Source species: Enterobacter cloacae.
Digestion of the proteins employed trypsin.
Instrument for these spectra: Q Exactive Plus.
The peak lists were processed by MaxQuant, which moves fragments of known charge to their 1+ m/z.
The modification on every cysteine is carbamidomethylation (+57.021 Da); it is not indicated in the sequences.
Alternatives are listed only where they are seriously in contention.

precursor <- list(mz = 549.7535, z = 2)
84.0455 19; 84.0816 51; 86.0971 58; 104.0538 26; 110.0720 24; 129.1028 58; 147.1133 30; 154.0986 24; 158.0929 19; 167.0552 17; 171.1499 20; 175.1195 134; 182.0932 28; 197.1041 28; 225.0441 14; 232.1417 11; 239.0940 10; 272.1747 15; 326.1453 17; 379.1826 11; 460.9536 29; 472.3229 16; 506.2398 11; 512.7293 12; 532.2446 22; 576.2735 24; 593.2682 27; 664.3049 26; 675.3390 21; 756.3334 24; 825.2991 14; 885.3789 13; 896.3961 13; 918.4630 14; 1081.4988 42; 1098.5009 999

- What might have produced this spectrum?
  - GREYSAMER (99%)

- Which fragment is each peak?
  m/z 1098.50: precursor
m/z 175.12: y1
m/z 197.10: b2-NH3
m/z 593.27: b5
m/z 664.30: b6
m/z 104.05: imm M
m/z 756.33: y6
m/z 84.05: imm E-H2O
m/z 158.09: y1-NH3
m/z 326.15: b3-NH3
m/z 885.38: y7
m/z 512.73: y8-NH3(2+)
m/z 506.24: b4

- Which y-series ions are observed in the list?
  y1, y6 and y7.

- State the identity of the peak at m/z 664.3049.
  The identity of the m/z 664.3049 peak is b6: the first 6 residues (GREYSA), charge 1+.